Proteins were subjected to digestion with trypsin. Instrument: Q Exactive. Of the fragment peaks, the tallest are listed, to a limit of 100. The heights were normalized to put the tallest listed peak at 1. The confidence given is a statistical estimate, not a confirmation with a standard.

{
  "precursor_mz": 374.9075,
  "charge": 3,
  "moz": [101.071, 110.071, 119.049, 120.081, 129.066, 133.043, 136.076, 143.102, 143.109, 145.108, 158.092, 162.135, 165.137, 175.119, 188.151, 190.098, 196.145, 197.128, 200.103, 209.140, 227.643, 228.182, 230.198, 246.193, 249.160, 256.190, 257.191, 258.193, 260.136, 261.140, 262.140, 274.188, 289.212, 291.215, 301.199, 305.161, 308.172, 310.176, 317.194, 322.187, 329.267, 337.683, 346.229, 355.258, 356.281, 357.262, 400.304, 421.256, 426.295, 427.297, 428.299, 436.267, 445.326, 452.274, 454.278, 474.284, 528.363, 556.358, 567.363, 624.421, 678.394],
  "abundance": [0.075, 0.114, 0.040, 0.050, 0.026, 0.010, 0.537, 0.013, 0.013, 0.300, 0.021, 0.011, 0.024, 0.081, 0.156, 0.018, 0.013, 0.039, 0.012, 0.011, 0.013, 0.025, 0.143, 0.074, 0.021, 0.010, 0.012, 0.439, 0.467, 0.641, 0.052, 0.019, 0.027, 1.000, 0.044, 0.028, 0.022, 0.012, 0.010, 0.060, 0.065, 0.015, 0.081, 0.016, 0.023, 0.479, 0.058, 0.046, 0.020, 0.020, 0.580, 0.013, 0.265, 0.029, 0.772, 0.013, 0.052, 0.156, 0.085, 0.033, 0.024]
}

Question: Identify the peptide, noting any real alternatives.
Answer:
1. [+144.1021]-LVAQLYK[+144.1021] (almost certain)

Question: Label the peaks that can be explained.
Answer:
m/z 291.215: y1 +K[+144.1021]
m/z 454.278: y2 +Y
m/z 227.643: y2++
m/z 567.363: y3 +L
m/z 258.193: b1 +[+144.1021]-L
m/z 357.262: b2 +V
m/z 428.299: b3 +A
m/z 556.358: b4 +Q
m/z 274.188: y1-NH3
m/z 436.267: y2-H2O
m/z 678.394: y4-NH3
m/z 230.198: a1
m/z 329.267: a2
m/z 400.304: a3
m/z 528.363: a4
m/z 200.103: internal AQ
m/z 101.071: imm Q
m/z 136.076: imm Y
m/z 145.108: tag ion

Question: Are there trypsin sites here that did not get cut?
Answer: No missed cleavages.